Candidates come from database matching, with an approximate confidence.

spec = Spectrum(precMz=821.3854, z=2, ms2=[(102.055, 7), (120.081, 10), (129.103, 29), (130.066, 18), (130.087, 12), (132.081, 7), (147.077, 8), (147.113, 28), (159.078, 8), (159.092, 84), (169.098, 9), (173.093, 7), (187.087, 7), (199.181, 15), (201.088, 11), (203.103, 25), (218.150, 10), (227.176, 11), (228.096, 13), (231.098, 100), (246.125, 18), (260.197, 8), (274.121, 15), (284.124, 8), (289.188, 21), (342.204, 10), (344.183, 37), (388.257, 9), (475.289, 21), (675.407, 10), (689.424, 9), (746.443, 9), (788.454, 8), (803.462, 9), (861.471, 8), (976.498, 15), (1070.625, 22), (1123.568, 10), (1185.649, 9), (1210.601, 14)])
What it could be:
* ASSWSFDDASISVAAK	0.99
Modifications: none
Intensity explained: 50%
Bond coverage: 12 of 15
Measured neutral mass: 1640.756 Da
Residues the ladder does not order: A1-S2, S3-W4, S10-I11
Assigned peaks:
159.092: W immonium
129.103: y1-H2O
147.113: y1
289.188: y3
475.289: y5
246.125: internal SW-CO
274.121: internal SW
976.498: y10
1210.601: y12
228.096: b3-H2O
130.087: y1-NH3
1123.568: y11
218.150: y2
120.081: F immonium
675.407: y7
388.257: y4
746.443: y8
861.471: y9
159.078: b2

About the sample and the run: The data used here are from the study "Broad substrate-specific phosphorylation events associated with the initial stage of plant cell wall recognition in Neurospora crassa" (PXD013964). The sample was obtained from Neurospora crassa. The sample: strain: FGSC 2489; genotype: wild type; medium: Vogel's salts, pre-grown on 2% sucrose; treatment: D-xylose; dose: 2 mM; time: 2 minute. The protein sample was treated with trypsin for digestion. Acquisition instrument: Q Exactive.